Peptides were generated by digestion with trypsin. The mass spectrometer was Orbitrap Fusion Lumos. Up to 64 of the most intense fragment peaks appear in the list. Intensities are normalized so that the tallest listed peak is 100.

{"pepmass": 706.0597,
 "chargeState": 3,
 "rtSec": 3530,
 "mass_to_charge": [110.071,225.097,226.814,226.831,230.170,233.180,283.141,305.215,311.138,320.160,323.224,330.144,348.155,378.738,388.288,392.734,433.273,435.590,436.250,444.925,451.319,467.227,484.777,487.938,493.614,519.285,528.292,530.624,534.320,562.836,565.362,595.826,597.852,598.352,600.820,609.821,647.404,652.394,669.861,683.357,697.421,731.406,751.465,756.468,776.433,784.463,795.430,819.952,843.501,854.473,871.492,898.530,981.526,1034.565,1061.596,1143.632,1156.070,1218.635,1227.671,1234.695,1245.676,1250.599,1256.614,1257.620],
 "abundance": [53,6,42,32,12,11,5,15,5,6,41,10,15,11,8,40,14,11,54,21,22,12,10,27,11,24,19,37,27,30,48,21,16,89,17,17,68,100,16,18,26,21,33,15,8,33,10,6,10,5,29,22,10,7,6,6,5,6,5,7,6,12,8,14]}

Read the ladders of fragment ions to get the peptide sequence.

The precursor ion (m/z 706.0597, charge 3+) has a neutral mass of 2115.157 Da.

y series, reading in from the C-terminus, initial value water plus a proton (19.018):
y1 451.319: +432.301 = K(+304.21)
y 565.362: +114.043 = possibly N, or G + G
y 652.394: +87.032 = S
y 751.465: +99.071 = V
y 898.530: +147.065 = F
y 1061.596: +163.066 = Y
y 1245.676: +184.080 = possibly P + S
From the last y ion to the intact peptide (MH+): 870.49 = a stretch that the mass alone does not identify

b ions read from the N-terminal end; the starting point is a proton (1.007):
b1 433.273: +432.266 = Q with the terminal +304.21
b2 534.320: +101.047 = T
b3 647.404: +113.084 = L/I
b4 784.463: +137.059 = H
b5 871.492: +87.029 = S
b 1218.635: +347.143 = a stretch that the mass alone does not identify

The steps fix (+304.21)-QTLHS[184.080]YFVS[114.043]K(+304.21), where a mass stands for residues that they leave open. Leu and Ile weigh the same, so both are written L.

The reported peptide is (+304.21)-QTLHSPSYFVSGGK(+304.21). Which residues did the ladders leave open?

PS weighs 184.085, for the gap of 184.080.
GG weighs 114.043, for the gap of 114.043.
The peptide's calculated mass is 2115.161 Da.

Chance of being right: 99%
Peaks accounted for: y4 at 652.394, b3 at 647.404, b5²⁺ at 436.250, imm(H) at 110.071, y3 at 565.362, b4²⁺ at 392.734, y5 at 751.465, b4 at 784.463, b5 at 871.492, b2 at 534.320, b7-H2O²⁺ at 519.285, y6 at 898.530, y1 at 451.319, b7²⁺ at 528.292, b9²⁺ at 683.357, b8-H2O²⁺ at 600.820, b8²⁺ at 609.821, intact tag at 305.215, a4 at 756.468, int(PSY) at 348.155, b1 at 433.273, a5 at 843.501, b6²⁺ at 484.777, int(PSY-H2O) at 330.144, int(HS) at 225.097, b8 at 1218.635, y9 at 1245.676, y7 at 1061.596, b5-NH3 at 854.473, y9-H2O at 1227.671, int(YF-CO) at 283.141, int(YF) at 311.138